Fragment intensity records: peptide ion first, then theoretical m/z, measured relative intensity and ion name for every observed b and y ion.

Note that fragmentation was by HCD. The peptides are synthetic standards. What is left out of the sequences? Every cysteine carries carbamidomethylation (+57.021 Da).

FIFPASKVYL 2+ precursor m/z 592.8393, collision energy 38
132.102 14 y(1)
261.160 100 b(2)
295.165 22 y(2)
389.229 34 y(7)²⁺
394.234 1 y(3)
396.226 5 b(7)²⁺
408.228 3 b(3)
522.329 12 y(4)
609.361 16 y(5)
680.398 13 y(6)
777.451 14 y(7)
924.519 2 y(8)

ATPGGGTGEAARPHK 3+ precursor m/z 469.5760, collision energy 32
147.113 14 y(1)
173.092 21 b(2)
340.204 6 y(6)²⁺
381.224 10 y(3)
433.236 3 y(8)²⁺
483.759 6 y(9)²⁺
512.270 4 y(10)²⁺
537.326 6 y(4)
540.781 27 y(11)²⁺
569.292 100 y(12)²⁺
608.363 12 y(5)
617.818 85 y(13)²⁺
679.400 19 y(6)
808.442 5 y(7)
865.464 16 y(8)
966.512 4 y(9)
1080.554 4 y(11)
1137.576 7 y(12)

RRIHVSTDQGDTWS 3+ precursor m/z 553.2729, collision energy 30
106.050 17 y(1)
292.129 13 y(2)
375.230 10 b(6)²⁺
483.267 35 b(8)²⁺
547.297 12 b(9)²⁺
575.807 11 b(10)²⁺
633.321 100 b(11)²⁺
683.845 73 b(12)²⁺
776.884 12 b(13)²⁺